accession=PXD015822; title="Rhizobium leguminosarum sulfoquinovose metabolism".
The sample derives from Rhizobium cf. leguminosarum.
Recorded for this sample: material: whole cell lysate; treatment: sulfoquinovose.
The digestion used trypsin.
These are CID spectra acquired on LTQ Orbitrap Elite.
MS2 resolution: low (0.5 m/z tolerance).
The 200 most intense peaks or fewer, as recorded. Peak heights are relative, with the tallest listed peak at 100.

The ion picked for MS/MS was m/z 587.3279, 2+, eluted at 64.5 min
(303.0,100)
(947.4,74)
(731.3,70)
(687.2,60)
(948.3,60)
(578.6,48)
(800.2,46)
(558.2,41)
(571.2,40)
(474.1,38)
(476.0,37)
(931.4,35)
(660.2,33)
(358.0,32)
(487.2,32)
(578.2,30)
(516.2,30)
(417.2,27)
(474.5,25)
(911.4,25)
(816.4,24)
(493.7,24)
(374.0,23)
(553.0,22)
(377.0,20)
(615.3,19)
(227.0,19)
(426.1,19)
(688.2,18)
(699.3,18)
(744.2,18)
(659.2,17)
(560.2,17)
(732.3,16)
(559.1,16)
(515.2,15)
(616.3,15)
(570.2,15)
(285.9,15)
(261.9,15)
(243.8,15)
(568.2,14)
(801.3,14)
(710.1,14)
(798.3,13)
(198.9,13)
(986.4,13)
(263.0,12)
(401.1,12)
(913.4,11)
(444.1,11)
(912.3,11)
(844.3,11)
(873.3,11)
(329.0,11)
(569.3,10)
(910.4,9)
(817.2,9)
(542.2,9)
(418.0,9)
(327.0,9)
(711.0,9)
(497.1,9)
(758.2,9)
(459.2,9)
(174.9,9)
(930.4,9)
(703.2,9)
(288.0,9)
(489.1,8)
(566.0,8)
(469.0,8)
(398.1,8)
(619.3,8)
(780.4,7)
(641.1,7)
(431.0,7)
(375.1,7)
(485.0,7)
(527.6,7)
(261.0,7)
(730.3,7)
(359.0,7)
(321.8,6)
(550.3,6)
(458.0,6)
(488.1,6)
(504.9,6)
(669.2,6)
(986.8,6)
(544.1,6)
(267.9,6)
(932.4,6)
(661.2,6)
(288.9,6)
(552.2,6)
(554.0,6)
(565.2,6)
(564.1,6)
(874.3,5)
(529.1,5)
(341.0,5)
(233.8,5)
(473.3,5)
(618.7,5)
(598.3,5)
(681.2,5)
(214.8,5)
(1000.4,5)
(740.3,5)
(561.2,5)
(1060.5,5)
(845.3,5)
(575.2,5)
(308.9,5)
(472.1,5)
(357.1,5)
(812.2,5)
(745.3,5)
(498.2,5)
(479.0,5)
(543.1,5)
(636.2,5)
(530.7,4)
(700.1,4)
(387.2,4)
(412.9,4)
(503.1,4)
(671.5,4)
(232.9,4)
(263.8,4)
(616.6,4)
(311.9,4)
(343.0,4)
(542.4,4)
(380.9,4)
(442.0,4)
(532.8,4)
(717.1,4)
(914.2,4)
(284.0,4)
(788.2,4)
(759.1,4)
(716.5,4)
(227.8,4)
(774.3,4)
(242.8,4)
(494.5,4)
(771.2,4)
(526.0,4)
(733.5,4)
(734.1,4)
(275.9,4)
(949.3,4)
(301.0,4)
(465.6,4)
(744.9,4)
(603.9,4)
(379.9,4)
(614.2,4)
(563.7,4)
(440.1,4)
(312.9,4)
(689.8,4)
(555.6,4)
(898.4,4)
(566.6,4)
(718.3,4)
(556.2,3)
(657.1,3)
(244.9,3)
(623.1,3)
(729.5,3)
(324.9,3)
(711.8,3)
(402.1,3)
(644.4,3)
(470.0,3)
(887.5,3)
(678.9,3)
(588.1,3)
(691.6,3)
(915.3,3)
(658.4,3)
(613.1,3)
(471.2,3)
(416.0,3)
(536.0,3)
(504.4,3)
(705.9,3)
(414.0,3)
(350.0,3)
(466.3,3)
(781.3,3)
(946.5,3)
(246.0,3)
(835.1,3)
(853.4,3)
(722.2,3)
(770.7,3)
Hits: {"LLFLEAENPK": 0.99}
Mods: none
Monoisotopic mass: 1172.6441 Da
Explained intensity: 26%
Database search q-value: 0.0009
Precursor neutral mass: 1172.641 Da
Specificity: one end was not made by the enzyme
Residues the ladder does not order: A6-E7, P9-K10
Ions assigned: 358.0 y_3, 558.2 y_5, 687.2 y_6, 800.2 y_7, 947.4 y_8, 474.1 y_8²⁺, 1060.5 y_9, 374.0 b_3, 816.4 b_7, 930.4 b_8, 598.3 b_5-H2O, 798.3 b_7-H2O, 913.4 b_8-NH3, 459.2 a_4, 227.0 b_2 or y_2-NH3, 487.2 b_4 or y_4, 578.6 prec-H2O²⁺, 359.0 y_3+i, 375.1 b_3+i, 559.1 y_5+i, 688.2 y_6+i, 801.3 y_7+i, 817.2 b_7+i, 914.2 b_8-NH3+i